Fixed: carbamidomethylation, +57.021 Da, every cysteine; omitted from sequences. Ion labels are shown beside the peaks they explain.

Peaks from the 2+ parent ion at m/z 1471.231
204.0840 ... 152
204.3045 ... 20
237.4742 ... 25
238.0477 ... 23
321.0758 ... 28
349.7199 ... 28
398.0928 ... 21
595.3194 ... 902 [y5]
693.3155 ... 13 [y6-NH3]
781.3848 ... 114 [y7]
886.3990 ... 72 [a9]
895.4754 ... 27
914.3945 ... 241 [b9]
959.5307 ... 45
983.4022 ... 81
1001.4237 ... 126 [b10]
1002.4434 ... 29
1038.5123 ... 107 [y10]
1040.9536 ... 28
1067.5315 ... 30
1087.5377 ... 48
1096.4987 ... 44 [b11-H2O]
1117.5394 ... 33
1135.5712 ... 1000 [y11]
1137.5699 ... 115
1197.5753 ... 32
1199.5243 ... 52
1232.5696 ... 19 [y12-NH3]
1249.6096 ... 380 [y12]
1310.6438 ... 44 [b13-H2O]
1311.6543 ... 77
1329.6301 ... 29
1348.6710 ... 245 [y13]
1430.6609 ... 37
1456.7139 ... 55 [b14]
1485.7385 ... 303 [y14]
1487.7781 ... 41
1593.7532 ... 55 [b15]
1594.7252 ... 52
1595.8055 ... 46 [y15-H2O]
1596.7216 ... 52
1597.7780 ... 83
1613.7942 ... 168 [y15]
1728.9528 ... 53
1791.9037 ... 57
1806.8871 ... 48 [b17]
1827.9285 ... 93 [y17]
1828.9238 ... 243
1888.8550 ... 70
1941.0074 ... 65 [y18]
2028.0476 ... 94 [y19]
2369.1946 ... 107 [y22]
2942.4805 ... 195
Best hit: LEGGTDFGHSITIQHVNPGSIADYSGLR
Confidence: very likely, 90%
Elemental formula: C128H197N37O43 | Monoisotopic mass: 2940.4366 Da | Share of listed intensity explained: 71% | Bond coverage: 12 of 27 | Protein match: Putative pdz and lim domain protein (G4VPH8) | Protein positions: 23-50 | Order taken from the database: L1-D6, F7-H9, T12-I13, G19-I21, A22-D23, Y24-R28

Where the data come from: The sample was obtained from Schistosoma mansoni. The sample: material: male posterior third (back end); time: adult, 45 days after mouse infection; sex: male. Protein digestion was performed with trypsin.